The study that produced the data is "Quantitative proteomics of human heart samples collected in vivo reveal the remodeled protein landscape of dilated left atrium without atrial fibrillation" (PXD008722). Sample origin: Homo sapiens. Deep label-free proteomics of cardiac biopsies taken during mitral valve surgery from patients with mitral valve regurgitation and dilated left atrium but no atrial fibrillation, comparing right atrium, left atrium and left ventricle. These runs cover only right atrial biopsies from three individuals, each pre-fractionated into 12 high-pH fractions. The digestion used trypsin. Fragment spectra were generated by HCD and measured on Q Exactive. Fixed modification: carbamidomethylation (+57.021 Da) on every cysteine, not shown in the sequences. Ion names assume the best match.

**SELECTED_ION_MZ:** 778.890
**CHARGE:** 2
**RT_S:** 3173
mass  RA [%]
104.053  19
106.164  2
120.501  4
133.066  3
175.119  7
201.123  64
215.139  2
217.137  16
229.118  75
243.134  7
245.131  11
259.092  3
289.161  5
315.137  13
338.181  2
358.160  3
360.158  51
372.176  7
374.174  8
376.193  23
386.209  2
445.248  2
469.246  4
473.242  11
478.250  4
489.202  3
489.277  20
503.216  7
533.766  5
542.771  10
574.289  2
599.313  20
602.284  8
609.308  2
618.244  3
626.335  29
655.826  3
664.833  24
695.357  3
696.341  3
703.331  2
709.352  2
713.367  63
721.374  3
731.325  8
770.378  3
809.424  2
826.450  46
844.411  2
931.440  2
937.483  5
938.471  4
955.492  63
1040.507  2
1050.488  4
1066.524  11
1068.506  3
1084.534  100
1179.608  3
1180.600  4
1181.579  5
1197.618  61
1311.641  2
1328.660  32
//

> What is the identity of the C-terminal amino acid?
Residue: arginine (R).

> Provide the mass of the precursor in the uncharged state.
The value is 1555.765 Da, the product of (m/z − 1.00728) and 2.

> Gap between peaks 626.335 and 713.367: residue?
The residue mass of serine (S) is 87.032, which matches the gap of 87.032.

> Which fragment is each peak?
- y1 +R, 175.119
- y2 +N, 289.161
- y3 +S, 376.193
- y4 +L, 489.277
- y5 +H, 626.335
- y6 +S, 713.367
- y7 +L, 826.450
- y8 +E, 955.492
- y8²⁺, 478.250
- y9 +E, 1084.534
- y9²⁺, 542.771
- y10 +L, 1197.618
- y10²⁺, 599.313
- y11 +M, 1328.660
- y11²⁺, 664.833
- y12²⁺ +I, 721.374
- b2 +DI, 229.118
- b3 +M, 360.158
- b4 +L, 473.242
- b5 +E, 602.284
- b6 +E, 731.325
- b7 +L, 844.411
- b8 +S, 931.440
- b9 +H, 1068.506
- b10 +L, 1181.579
- y5-NH3, 609.308
- y6-H2O, 695.357
- y6-NH3, 696.341
- y7-NH3, 809.424
- y8-H2O, 937.483
- y8-NH3, 938.471
- y8-H2O²⁺, 469.246
- y9-H2O, 1066.524
- y9-H2O²⁺, 533.766
- y10-H2O, 1179.608
- y10-NH3, 1180.600
- y11-NH3, 1311.641
- y11-H2O²⁺, 655.826
- b9-H2O, 1050.488
- a2, 201.123
- a4, 445.248
- a5, 574.289
- a6, 703.331
- a9, 1040.507
- prec-NH3²⁺, 770.378
- internal LE-CO, 215.139
- internal IM-CO, 217.137
- internal LE, 243.134
- internal IM, 245.131
- internal EE, 259.092
- internal LSH, 338.181
- internal LEE, 372.176
- internal MLE, 374.174
- internal MLEE, 503.216
- M immonium, 104.053

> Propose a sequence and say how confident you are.
* DIMLEELSHLSNR, probability 0.99

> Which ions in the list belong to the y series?
y1, y2, y3, y4, y5, y6, y7, y8, y9, y10, y11 and y12.

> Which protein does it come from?
Myozenin-2 (MYOZ2, Q9NPC6), residues 41 to 53.

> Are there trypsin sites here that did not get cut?
Zero missed sites.